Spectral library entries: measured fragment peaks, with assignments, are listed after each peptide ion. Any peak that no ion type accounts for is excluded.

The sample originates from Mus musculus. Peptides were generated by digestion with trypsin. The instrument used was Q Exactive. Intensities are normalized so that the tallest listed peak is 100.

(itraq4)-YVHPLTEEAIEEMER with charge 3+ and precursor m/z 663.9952
110.071 48 imm. H
136.076 68 imm. Y
145.109 28 whole tag
175.119 78 y1
183.149 39 internal PL-CO
211.144 15 internal PL
272.654 20 b3²⁺
308.172 26 b1
407.241 44 b2
419.241 29 b6-H2O²⁺
435.202 17 y3
516.305 53 a3
544.300 100 b3
564.242 19 y4
693.287 37 y5
806.372 26 y6
877.408 36 y7
1006.451 20 y8
1236.536 29 y10
Probability correct: 0.99

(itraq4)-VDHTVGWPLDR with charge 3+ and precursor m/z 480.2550
110.071 38 imm. H
145.109 39 whole tag
159.092 100 imm. W
175.119 67 y1
248.636 27 b3²⁺
290.155 26 b4-H2O²⁺
299.159 19 b4²⁺
359.206 24 b2
403.229 18 y3
483.256 21 y4-NH3
496.264 22 b3
500.283 71 y4
579.295 27 b4-H2O
743.384 43 y6
Probability correct: 0.99

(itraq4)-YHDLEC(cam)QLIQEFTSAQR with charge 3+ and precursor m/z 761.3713
101.071 34 imm. Q
120.081 75 imm. F
133.043 31 imm. C(cam)
136.076 44 imm. Y
145.109 49 whole tag
175.119 95 y1
280.633 39 b3²⁺
401.697 51 b5²⁺
445.231 31 b2
461.248 39 y4
481.709 60 b6²⁺
560.258 100 b3
562.295 56 y5
673.342 45 b4
709.362 76 y6
802.383 68 b5
838.407 70 y7
949.440 42 y8-NH3
966.464 94 y8
1079.547 46 y9
1090.474 40 b7
Probability correct: 0.99

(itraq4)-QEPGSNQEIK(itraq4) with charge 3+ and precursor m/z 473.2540
101.071 6 imm. Q
102.055 5 imm. E
145.108 25 whole tag
273.168 19 b1
291.215 100 y1
374.215 18 a2
402.211 52 b2
404.299 50 y2
515.331 14 y3-H2O
533.343 10 y3
556.285 25 b4
573.300 14 y9²⁺
625.307 13 b5-H2O
Probability correct: 0.99